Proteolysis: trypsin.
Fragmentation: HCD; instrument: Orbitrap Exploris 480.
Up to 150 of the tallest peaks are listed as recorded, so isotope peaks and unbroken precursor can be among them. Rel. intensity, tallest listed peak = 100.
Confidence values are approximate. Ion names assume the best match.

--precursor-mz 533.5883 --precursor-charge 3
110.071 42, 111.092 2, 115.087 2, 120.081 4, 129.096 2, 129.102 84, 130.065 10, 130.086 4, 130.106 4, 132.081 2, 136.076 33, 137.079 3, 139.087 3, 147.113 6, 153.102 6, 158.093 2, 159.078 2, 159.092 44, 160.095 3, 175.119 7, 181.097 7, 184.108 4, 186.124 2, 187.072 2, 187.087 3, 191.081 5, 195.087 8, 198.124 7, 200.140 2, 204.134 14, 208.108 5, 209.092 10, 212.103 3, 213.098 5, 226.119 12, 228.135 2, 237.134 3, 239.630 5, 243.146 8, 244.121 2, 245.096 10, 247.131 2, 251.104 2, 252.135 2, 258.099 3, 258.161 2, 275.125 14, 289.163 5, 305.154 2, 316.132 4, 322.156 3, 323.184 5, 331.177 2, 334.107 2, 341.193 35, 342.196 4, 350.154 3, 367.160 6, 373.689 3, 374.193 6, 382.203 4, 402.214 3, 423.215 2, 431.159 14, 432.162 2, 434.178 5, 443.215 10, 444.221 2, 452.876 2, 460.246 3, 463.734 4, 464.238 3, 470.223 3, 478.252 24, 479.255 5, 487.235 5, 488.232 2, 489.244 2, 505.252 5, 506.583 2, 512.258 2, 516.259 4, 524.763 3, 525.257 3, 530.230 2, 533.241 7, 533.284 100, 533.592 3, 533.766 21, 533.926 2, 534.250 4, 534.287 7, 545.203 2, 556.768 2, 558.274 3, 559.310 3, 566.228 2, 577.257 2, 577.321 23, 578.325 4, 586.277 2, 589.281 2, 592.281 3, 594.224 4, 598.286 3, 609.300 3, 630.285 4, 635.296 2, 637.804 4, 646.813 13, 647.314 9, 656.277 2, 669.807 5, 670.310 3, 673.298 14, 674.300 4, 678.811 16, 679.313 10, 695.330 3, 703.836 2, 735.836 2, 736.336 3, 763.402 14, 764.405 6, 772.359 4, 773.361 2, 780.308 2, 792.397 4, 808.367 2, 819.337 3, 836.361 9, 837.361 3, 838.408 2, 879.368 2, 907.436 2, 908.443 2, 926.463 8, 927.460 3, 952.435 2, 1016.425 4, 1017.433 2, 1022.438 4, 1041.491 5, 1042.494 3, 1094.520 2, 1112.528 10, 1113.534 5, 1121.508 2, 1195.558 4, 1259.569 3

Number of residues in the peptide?
Residues: 13.

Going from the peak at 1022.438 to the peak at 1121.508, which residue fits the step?
Delta = 99.070; match: valine (V) (residue mass 99.068).

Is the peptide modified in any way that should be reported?
Yes. Present: oxidation on M4.

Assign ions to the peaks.
147.11 [y(1)] | 204.13 [y(2)] | 341.19 [y(3)] | 478.25 [y(4)] | 239.63 [y(4)++] | 577.32 [y(5)] | 289.16 [y(5)++] | 763.40 [y(6)] | 382.20 [y(6)++] | 926.46 [y(7)] | 463.73 [y(7)++] | 1041.49 [y(8)] | 1112.53 [y(9)] | 556.77 [y(9)++] | 1259.57 [y(10)] | 630.29 [y(10)++] | 678.81 [y(11)++] | 452.88 [y(11)+++] | 735.84 [y(12)++] | 243.15 [b(2)] | 487.24 [b(4)] | 244.12 [b(4)++] | 558.27 [b(5)] | 673.30 [b(6)] | 836.36 [b(7)] | 1022.44 [b(8)] | 1121.51 [b(9)] | 129.10 [y(1)-H2O] | 130.09 [y(1)-NH3] | 186.12 [y(2)-H2O] | 323.18 [y(3)-H2O] | 373.69 [y(6)-NH3++] | 1094.52 [y(9)-H2O] | 1195.56 [y(10)-CH4SO] | 598.29 [y(10)-CH4SO++] | 646.81 [y(11)-CH4SO++] | 669.81 [y(11)-H2O++] | 703.84 [y(12)-CH4SO++] | 226.12 [b(2)-NH3] | 609.30 [b(6)-CH4SO] | 656.28 [b(6)-NH3] | 772.36 [b(7)-CH4SO] | 819.34 [b(7)-NH3] | 808.37 [a(7)] | 512.26 [prec-CH4SO+++] | 533.59 [prec+++] | 159.08 [internal AD-CO] | 184.11 [internal NP-CO] | 187.07 [internal AD] | 195.09 [internal HG] | 212.10 [internal NP] | 237.13 [internal VH] | 245.10 [internal PM[+15.9949]] | 247.13 [internal HH-CO] | 275.13 [internal HH] | 316.13 [internal PM[+15.9949]A] | 334.11 [internal M[+15.9949]AD] | 374.19 [internal VHH] | 423.22 [internal WVH] | 431.16 [internal PM[+15.9949]AD] | 586.28 [internal YWVH] | 594.22 [internal PM[+15.9949]ADY] | 110.07 [immonium H] | 136.08 [immonium Y] | 159.09 [immonium W] | 130.11 [y(1)-H2O iso1] | 137.08 [immonium Y iso1] | 160.10 [immonium W iso1] | 342.20 [y(3) iso1] | 432.16 [internal PM[+15.9949]AD iso1] | 464.24 [y(7)++ iso1] | 479.26 [y(4) iso1] | 533.93 [prec+++ iso1] | 578.33 [y(5) iso1] | 647.31 [y(11)-CH4SO++ iso1] | 670.31 [y(11)-H2O++ iso1] | 674.30 [b(6) iso1] | 679.31 [y(11)++ iso1] | 736.34 [y(12)++ iso1] | 764.41 [y(6) iso1] | 773.36 [b(7)-CH4SO iso1] | 837.36 [b(7) iso1] | 927.46 [y(7) iso1] | 1042.49 [y(8) iso1] | 1113.53 [y(9) iso1]

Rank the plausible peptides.
KNPM[+15.9949]ADYWVHHGK - 0.99